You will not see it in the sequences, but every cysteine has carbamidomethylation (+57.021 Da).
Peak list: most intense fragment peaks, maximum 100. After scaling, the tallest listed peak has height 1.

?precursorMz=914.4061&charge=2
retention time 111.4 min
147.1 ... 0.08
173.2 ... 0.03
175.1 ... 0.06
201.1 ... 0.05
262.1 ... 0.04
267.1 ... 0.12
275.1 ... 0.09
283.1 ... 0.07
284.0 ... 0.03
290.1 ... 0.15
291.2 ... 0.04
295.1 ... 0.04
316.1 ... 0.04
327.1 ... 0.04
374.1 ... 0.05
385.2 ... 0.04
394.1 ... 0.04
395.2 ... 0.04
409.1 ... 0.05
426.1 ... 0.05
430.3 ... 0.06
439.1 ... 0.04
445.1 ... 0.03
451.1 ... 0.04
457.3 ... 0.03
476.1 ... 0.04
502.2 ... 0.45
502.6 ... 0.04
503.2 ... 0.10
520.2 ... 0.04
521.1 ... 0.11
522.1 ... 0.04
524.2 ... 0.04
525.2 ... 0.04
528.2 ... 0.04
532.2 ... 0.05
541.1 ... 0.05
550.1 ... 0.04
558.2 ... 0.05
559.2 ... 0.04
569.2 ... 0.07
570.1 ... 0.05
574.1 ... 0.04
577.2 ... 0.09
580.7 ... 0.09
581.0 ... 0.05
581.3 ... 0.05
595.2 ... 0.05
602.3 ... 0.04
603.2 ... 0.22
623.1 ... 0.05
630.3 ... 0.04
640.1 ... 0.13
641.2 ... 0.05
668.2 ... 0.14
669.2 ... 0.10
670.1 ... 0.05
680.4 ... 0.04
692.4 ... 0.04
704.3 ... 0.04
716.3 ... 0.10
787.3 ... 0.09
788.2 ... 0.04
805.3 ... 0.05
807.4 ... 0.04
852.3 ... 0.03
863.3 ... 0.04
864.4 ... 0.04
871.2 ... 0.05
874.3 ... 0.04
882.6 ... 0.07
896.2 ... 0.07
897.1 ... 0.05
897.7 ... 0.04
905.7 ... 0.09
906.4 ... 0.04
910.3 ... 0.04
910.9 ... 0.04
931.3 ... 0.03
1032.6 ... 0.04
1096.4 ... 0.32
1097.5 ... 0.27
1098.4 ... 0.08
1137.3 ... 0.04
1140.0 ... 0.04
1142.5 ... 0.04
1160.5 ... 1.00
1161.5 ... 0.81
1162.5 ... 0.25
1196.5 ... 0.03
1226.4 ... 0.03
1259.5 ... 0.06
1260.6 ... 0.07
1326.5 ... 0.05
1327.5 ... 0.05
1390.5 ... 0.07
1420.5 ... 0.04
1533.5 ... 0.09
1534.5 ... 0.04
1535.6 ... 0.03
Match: FFGGCVPEM[+15.9949]ALTPDDR (very high, 99%)
Mods: oxidation on M9
Formula: C79H118N20O26S2
Mass error: +0.5 ppm
Bond coverage: 11 of 15
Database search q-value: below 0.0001
Organism: Mus musculus
Neutral mass: 1826.798 Da
Order not shown by the fragments: E8-M9, P13-D14
Ion assignments: 175.1 y1, 267.1 a2, 290.1 y2, 295.1 b2, 409.1 b4, 502.2 y4, 532.2 y9^2, 541.1 a5, 569.2 b5, 580.7 y10^2, 603.2 y5, 640.1 a6, 668.2 b6, 716.3 y6, 787.3 y7, 788.2 y7 M+1, 1142.5 y10-H2O, 1160.5 y10, 1161.5 y10 M+1, 1259.5 y11, 1326.5 b12, 1327.5 b12 M+1, 1533.5 y14, 1534.5 y14 M+1

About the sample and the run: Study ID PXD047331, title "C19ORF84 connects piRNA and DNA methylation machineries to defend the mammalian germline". The origin of the sample is Mus musculus. The sample was digested using trypsin. Instrument and fragmentation method: Orbitrap Fusion Lumos, HCD. Fragment tolerance: 0.5 m/z.